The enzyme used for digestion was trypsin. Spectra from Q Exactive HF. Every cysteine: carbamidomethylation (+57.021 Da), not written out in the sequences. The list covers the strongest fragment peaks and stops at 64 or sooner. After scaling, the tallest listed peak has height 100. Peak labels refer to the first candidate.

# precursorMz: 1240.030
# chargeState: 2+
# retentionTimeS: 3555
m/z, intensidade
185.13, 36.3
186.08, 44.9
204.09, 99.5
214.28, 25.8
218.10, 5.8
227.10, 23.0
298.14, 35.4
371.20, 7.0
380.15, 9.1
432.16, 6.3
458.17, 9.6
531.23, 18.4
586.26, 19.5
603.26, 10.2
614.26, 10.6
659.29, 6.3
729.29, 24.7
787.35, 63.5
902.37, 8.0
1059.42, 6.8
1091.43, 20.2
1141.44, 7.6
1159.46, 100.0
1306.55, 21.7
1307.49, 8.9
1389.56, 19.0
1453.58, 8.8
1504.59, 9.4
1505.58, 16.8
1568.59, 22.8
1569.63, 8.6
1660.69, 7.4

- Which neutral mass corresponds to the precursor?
  Take the m/z, subtract 1.00728, multiply what remains by 2, and you get 2478.045 Da.

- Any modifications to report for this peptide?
  Yes, list oxidation on M11.

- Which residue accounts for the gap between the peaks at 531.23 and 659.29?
  With a residue mass of 128.06, glutamine (Q) matches the gap of 128.06.

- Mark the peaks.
  371.20  y3 +HSK
531.23  y4 +C
659.29  y5 +Q
787.35  y7 +GA
902.37  y8 +D
1159.46  y10 +PC
1306.55  y11 +F
1453.58  y12 +M(+15.99)
1568.59  y13 +D
1091.43  y19++
185.13  b2 +AL
1141.44  y10-H2O
1389.56  y12-CH4SO
1504.59  y13-CH4SO
1660.69  y15-CH4SO
227.10  internal PE
298.14  internal PEA
458.17  internal PEAC
614.26  internal PEACGV

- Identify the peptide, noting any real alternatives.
  ALLPEACGVDM(+15.99)FPCDGAQCHSK (confidence 0.99)

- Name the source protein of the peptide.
  C1q domain-containing protein (DPMN_163973, A0A9D4EUZ5), residues 172 to 193 (shared; other genes: 1).

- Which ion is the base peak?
  m/z 1159.46 is due to y10, that is, the last 10 residues (PCDGAQCHSK), charge 1+.

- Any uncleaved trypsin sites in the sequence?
  The peptide contains none.

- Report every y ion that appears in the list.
  y3, y4, y5, y7, y8, y10, y11, y12, y13 and y19.